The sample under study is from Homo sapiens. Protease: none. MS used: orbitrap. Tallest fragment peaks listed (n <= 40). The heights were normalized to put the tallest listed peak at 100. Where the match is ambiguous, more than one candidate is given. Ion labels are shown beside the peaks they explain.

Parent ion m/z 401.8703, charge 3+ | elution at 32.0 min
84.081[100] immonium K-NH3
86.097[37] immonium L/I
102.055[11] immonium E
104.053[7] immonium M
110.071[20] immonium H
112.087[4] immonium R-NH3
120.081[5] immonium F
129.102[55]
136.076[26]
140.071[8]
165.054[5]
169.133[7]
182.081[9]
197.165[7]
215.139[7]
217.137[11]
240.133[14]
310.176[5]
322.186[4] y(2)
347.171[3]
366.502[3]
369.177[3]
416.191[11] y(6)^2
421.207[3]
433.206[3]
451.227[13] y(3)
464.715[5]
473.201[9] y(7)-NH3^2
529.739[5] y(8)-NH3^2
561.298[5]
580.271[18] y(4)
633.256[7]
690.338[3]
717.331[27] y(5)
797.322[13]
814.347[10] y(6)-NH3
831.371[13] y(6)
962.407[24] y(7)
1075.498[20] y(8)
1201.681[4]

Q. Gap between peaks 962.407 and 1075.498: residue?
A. The distance between the peaks is 113.091, which fits the residue mass of leucine or isoleucine (L/I), 113.084.

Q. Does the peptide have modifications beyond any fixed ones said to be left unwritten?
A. No modifications to list.

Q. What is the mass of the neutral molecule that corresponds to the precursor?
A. 1202.589 Da, where the mass equals 3 times (m/z − 1.00728).

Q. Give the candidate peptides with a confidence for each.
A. KIMNHEERF
Certainty: 99%

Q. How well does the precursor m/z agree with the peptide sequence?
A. Taking 401.8695 as the calculated m/z, the error equals +2.0 ppm.